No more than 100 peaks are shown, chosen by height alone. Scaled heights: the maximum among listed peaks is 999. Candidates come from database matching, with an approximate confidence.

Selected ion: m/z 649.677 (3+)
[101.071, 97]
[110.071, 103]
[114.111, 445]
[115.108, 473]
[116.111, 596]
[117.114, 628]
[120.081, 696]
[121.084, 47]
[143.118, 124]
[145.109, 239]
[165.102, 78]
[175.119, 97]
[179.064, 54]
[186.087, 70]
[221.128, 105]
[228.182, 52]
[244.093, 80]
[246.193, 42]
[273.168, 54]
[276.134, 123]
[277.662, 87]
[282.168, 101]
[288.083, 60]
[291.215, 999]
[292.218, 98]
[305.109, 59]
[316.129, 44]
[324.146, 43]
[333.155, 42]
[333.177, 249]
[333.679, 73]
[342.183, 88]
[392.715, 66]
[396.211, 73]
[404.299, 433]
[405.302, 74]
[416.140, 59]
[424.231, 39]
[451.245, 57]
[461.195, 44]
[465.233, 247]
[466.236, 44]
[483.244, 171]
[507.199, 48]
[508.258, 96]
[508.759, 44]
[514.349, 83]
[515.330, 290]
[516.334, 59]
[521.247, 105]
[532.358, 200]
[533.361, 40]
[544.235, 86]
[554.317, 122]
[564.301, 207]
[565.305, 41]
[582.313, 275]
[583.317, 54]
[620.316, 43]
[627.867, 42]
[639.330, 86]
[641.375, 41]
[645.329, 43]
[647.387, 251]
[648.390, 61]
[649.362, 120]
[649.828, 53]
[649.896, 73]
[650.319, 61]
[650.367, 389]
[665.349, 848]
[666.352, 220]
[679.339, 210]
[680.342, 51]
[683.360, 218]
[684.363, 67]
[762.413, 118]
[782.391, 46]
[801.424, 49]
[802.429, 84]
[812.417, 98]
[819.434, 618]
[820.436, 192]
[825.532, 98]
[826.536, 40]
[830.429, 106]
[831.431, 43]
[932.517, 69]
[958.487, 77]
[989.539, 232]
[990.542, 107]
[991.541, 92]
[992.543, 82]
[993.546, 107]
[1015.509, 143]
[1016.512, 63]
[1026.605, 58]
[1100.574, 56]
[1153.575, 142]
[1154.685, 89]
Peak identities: y1 (291.215) | b6-H2O (665.349) | immonium F (120.081) | reporter (117.114) | y6 (819.434) | reporter (116.111) | reporter (115.108) | reporter (114.111) | y2 (404.299) | y3-NH3 (515.330) | b5 (582.313) | y4 (647.387) | b6-H2O^2+ (333.177) | b4-H2O (465.233) | whole tag (145.109) | y8 (989.539) | b6-H2O 13C (666.352) | b6 (683.360) | b5-H2O (564.301) | y3 (532.358) | y6 13C (820.436) | b4 (483.244) | b9 (1015.509) | int. FQ (276.134) | a5 (554.317) | y5 (762.413) | y8 13C (990.542) | b7 (830.429) | immonium H (110.071) | b1 (282.168) | b7-H2O (812.417) | y1 13C (292.218) | immonium Q (101.071) | b9^2+ (508.258) | y8 13C2 (991.541) | b6^2+ (342.183) | a7 (802.429) | y3-H2O (514.349) | y8 13C3 (992.543) | int. DQ (244.093) | b8 (958.487) | y2 13C (405.302) | b3 (396.211) | b6-H2O^2+ 13C (333.679) | int. QG (186.087) | y7 (932.517) | b6 13C (684.363) | b9 13C (1016.512) | y4 13C (648.390) | int. GDD (288.083) | int. GDDQ (416.140) | y3-NH3 13C (516.334) | y9-NH3 (1100.574) | b5 13C (583.317) | y6-H2O (801.424) | immonium F 13C (121.084) | b9^2+ 13C (508.759) | b4-H2O 13C (466.236) | b7 13C (831.431) | int. FQG (333.155) | b5-H2O 13C (565.305) | y3 13C (533.361)
Peptide: [iTRAQ4plex]-HGGSVTFQGIGDDQIK[iTRAQ4plex] [99%]
Monoisotopic mass: 1946.0101 Da; Protein match: Testis specific basic protein (Tsbp1, Q3V0M8); Position in protein: 208-223; Species: Mus musculus; Precursor neutral mass: 1946.009 Da; Order not shown by the fragments: none

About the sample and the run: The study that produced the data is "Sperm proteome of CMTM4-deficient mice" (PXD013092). organism=Mus musculus. Sample details: material: sperm; itraq mix: Cmtm4 knockout and wild type. Proteolysis: trypsin. Spectra from Q Exactive.